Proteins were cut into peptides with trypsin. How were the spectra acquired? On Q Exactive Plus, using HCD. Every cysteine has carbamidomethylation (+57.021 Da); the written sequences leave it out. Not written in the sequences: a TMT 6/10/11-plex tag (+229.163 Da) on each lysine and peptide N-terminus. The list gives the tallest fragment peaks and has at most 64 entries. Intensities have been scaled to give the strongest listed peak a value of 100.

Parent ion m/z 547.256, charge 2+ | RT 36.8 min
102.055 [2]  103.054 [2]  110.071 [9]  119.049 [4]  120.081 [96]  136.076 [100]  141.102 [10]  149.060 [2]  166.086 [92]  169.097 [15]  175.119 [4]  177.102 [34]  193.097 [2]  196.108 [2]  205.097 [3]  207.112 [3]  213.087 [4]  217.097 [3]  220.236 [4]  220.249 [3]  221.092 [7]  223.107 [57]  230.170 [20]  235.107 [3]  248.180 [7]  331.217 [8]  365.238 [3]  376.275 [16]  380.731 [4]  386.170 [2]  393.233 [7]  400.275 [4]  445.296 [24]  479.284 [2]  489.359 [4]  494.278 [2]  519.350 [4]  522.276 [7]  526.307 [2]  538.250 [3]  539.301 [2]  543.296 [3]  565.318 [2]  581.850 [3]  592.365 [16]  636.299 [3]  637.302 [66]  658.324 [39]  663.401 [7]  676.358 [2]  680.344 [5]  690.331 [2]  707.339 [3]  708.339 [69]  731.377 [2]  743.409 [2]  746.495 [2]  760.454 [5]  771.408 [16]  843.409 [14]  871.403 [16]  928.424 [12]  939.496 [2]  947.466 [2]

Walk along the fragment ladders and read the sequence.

Precursor m/z 547.256 at 2+ works out to 1092.497 Da neutral mass.

The y series goes from the C-terminus, and its starting value is water plus a proton (19.018):
y1 166.086: +147.068 = F
y2 223.107: +57.021 = G
y3 386.170: +163.063 = Y
Delta mass, final y ion to intact peptide (MH+): 707.33 = a gap (residues unknown)

b ladder from the N-terminus, baseline proton = 1.007:
b1 393.233: +392.226 = Y with the terminal +229.16
b2 522.276: +129.043 = E
b3 637.302: +115.026 = D
b4 708.339: +71.037 = A
b5 871.403: +163.064 = Y
b6 928.424: +57.021 = G
From the last b ion to the whole peptide (MH+, less water): 147.07 = F

Match: YEDAYGF, calculated mass 1092.497 Da.

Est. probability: 0.98
Marked peaks: E immonium (102.06), F immonium (120.08), Y immonium (136.08), y1 (166.09), internal YG-CO (193.10), y2-H2O (205.10), internal AY-CO (207.11), internal YG (221.09), y2 (223.11), intact tag (230.17), internal AY (235.11), a1 (365.24), y3 (386.17), b1 (393.23), a2 (494.28), b2 (522.28), parent-H2O(2+) (538.25), b3 (637.30), a4 (680.34), b4-H2O (690.33), b4 (708.34), a5 (843.41), b5 (871.40), b6 (928.42)